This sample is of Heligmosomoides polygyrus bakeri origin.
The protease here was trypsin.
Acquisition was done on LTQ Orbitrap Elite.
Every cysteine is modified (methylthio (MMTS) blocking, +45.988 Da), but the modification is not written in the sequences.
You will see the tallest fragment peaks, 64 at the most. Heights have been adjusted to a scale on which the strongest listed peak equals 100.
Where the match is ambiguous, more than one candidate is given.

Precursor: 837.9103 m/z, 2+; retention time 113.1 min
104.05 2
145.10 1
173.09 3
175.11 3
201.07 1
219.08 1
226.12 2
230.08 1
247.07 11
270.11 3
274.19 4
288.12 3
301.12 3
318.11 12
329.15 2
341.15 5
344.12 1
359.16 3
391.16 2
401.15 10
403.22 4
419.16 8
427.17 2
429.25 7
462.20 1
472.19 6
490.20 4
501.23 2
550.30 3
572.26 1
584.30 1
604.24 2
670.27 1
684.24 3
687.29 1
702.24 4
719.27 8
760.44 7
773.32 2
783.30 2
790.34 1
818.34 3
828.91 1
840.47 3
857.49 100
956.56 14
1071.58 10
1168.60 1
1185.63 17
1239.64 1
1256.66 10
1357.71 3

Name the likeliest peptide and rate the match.
MDATANDVPPLFEVR 99%

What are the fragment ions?
104.05 immonium M
145.10 internal AT-CO
173.09 internal AT
219.08 a2
247.07 b2
270.11 internal DAT-H2O
274.19 y2
288.12 internal DAT
318.11 b3
329.15 internal NDV
359.16 internal DATA
391.16 a4
401.15 b4-H2O
419.16 b4
429.25 y7^2
462.20 a5
472.19 b5-H2O
490.20 b5
550.30 y4
604.24 b6
702.24 b7-NH3
719.27 b7
760.44 y6
790.34 a8
818.34 b8
828.91 parent-H2O^2
840.47 y7-NH3
857.49 y7
956.56 y8
1071.58 y9
1168.60 y10-NH3
1185.63 y10
1239.64 y11-NH3
1256.66 y11
1357.71 y12